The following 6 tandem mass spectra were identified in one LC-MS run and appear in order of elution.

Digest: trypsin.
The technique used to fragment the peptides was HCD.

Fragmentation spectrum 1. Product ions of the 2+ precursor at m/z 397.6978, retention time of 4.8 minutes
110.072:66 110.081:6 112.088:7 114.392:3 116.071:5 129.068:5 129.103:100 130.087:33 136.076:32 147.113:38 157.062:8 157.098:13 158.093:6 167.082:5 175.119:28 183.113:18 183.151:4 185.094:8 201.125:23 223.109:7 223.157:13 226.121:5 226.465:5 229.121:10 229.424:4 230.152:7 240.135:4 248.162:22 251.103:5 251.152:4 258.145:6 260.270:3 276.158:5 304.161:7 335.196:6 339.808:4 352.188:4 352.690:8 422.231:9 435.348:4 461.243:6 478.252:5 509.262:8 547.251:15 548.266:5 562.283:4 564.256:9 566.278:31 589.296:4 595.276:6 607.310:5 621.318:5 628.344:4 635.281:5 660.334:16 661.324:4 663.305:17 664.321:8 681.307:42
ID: LDGSSSTK
Confidence in the match: 0.99
Alternatives: none
Assigned peaks:
* 147.113 = y1
* 248.162 = y2
* 335.196 = y3
* 422.231 = y4
* 509.262 = y5
* 566.278 = y6
* 681.307 = y7
* 229.121 = b2
* 547.251 = b6
* 129.103 = y1-18
* 130.087 = y1-17
* 230.152 = y2-18
* 548.266 = y6-18
* 663.305 = y7-18
* 201.125 = a2
* 258.145 = a3

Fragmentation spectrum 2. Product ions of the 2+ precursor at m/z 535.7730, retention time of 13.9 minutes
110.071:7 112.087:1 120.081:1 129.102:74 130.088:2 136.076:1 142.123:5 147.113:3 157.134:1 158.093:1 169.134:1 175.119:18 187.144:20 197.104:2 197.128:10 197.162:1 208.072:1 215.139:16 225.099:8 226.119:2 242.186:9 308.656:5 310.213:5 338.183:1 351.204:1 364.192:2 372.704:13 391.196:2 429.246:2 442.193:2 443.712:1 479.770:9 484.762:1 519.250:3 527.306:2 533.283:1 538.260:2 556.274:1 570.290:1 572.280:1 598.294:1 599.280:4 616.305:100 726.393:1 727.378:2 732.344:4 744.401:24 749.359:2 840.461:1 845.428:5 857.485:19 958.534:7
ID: AIHSEPNFR
Confidence in the match: 0.90
Alternatives: none
Assigned peaks:
* 175.119 = y1
* 533.283 = y4
* 443.712 = y7^2
* 538.260 = b5
* 749.359 = b7
* 158.093 = y1-17
* 157.134 = a2
* 110.071 = Imm-H
* 112.087 = Imm-R-17
* 120.081 = Imm-F
Probably co-isolated: ITIKPQTDR (2+, m/z 536.31): b2 215.139, y3 391.196, y4 519.250, y5 616.305, y6 744.401, y7 857.485, y8 958.534

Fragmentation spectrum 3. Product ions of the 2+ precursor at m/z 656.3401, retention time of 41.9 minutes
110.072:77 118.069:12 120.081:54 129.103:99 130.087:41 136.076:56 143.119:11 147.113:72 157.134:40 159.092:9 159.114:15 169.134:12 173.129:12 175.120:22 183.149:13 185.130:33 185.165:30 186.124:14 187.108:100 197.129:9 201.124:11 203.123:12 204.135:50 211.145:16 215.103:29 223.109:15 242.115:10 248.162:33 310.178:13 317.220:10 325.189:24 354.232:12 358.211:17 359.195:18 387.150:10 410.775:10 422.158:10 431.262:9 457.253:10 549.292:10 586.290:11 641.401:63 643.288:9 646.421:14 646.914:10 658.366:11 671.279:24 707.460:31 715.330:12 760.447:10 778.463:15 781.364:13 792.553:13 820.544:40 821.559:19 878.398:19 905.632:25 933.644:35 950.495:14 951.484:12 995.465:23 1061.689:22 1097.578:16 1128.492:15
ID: DVDGFHPLNIGK
Confidence in the match: 0.99
Alternatives: none
Assigned peaks:
* 147.113 = y1
* 204.135 = y2
* 317.220 = y3
* 431.262 = y4
* 641.401 = y6
* 778.463 = y7
* 1097.578 = y10
* 549.292 = y10^2
* 215.103 = b2
* 387.150 = b4
* 671.279 = b6
* 995.465 = b9
* 129.103 = y1-18
* 130.087 = y1-17
* 186.124 = y2-18
* 187.108 = a2
* 643.288 = a6
* 325.189 = internal PLN
* 110.072 = Imm-H
* 120.081 = Imm-F
Probably co-isolated: IASYYEEFYK (2+, m/z 656.81): b2 185.130, y2 310.178, y4 586.290, y5 715.330, y6 878.398, y8 1128.492

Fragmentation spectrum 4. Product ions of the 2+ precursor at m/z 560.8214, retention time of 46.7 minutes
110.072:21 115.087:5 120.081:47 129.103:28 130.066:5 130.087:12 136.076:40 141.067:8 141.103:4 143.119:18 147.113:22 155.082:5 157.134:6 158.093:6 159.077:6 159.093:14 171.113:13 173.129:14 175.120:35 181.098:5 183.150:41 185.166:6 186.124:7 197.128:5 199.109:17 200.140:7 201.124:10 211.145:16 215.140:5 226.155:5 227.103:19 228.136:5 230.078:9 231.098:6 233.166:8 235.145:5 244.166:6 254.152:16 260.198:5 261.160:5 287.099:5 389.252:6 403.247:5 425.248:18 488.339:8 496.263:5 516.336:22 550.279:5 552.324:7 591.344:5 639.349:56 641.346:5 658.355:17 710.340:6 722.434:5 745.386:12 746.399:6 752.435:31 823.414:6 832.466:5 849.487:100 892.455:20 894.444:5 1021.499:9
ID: GTIPLSTYLR
Confidence in the match: 0.99
Alternatives: none
Assigned peaks:
* 175.120 = y1
* 639.349 = y5
* 752.435 = y6
* 849.487 = y7
* 425.248 = y7^2
* 159.077 = b2
* 158.093 = y1-17
* 832.466 = y7-17
* 141.067 = b2-18
* 254.152 = b3-18
* 244.166 = a3
* 136.076 = Imm-Y

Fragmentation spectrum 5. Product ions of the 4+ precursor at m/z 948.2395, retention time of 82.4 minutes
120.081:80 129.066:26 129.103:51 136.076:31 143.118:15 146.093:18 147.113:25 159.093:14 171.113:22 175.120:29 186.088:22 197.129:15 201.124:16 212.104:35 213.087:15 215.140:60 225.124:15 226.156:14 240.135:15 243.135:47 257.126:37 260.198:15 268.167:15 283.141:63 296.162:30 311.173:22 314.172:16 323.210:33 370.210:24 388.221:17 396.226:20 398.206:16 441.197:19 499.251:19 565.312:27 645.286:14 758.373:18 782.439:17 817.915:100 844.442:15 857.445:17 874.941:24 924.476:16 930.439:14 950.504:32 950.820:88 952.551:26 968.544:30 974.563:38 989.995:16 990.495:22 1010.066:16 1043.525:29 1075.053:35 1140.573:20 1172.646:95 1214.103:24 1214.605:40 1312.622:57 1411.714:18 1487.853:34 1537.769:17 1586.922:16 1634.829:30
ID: VASISLSPNVPGQIFMGLMVNPPKPGDISYDQYVR
Confidence in the match: 0.90
Alternatives: none
Assigned peaks:
* 175.120 = y1
* 565.312 = y4
* 930.439 = y7
* 1043.525 = y8
* 1312.622 = y11
* 1537.769 = y13
* 1634.829 = y14
* 817.915 = y14^2
* 874.941 = y15^2
* 924.476 = y16^2
* 989.995 = y17^2
* 1075.053 = y19^2
* 1140.573 = y20^2
* 1214.103 = y21^2
* 1411.714 = y25^2
* 171.113 = b2
* 968.544 = b10
* 240.135 = b3-18
* 143.118 = a2
* 283.141 = internal PGQ
* 311.173 = internal PNV
* 323.210 = internal PPK
* 396.226 = internal PGQI
* 398.206 = internal SPNV
* 120.081 = Imm-F
* 136.076 = Imm-Y
* 990.495 = y17^2 isotope
* 1214.605 = y21^2 isotope

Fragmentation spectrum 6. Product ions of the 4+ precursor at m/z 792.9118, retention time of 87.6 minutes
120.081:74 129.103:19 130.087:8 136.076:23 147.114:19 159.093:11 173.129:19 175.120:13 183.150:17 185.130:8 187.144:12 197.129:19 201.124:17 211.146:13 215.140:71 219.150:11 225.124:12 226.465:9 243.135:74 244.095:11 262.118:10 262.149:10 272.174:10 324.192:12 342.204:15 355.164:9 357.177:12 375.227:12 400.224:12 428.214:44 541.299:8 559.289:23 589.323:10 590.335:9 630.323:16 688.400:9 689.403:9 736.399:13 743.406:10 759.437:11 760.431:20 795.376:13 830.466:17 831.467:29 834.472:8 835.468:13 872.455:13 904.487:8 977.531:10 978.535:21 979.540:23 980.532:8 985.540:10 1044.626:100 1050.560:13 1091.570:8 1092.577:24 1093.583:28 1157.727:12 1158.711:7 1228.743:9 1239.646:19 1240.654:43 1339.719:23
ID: TLTEALNSGQEATAQEALELLIELAGTEPR
Confidence in the match: 0.90
Alternatives: none
Assigned peaks:
* 175.120 = y1
* 272.174 = y2
* 559.289 = y5
* 630.323 = y6
* 872.455 = y8
* 985.540 = y9
* 977.531 = y18^2
* 215.140 = b2
* 743.406 = b7
* 428.214 = y8-17^2
* 541.299 = y10-17^2
* 197.129 = b2-18
* 187.144 = a2